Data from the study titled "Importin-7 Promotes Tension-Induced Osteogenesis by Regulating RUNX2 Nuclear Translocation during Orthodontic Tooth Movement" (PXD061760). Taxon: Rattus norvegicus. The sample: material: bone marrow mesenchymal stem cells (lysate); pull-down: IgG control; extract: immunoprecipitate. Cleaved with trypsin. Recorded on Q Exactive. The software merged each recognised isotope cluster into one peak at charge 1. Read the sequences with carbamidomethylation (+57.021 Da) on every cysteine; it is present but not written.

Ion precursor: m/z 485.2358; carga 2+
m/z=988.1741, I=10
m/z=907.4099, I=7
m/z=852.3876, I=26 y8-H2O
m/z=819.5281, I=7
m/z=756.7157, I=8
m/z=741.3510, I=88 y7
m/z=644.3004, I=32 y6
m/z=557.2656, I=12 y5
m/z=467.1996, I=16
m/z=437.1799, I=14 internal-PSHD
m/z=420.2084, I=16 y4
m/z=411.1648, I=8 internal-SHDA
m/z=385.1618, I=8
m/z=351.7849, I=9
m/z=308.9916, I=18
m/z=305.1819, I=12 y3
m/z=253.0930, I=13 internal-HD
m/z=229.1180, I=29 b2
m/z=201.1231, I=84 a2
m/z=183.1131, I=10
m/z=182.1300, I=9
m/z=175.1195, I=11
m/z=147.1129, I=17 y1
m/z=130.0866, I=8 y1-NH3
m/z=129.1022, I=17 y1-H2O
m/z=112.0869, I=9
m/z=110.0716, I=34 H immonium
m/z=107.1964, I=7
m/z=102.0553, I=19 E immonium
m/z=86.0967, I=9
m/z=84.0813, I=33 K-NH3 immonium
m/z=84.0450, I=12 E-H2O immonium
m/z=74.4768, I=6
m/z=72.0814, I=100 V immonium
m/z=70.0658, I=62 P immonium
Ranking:
1. VEPSHDASK	secure, 99%
Modifications: none; Molecular formula: C40H64N12O16; Calculated mass: 968.4563 Da; Mass error: +0.7 ppm; Intensity explained: 82%; Bonds covered: 6 of 8; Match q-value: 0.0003; From protein: Filamin A (Flna, A0A8I5ZV49); Species: Rattus norvegicus; Stretches of unproven order: V1-E2, A7-S8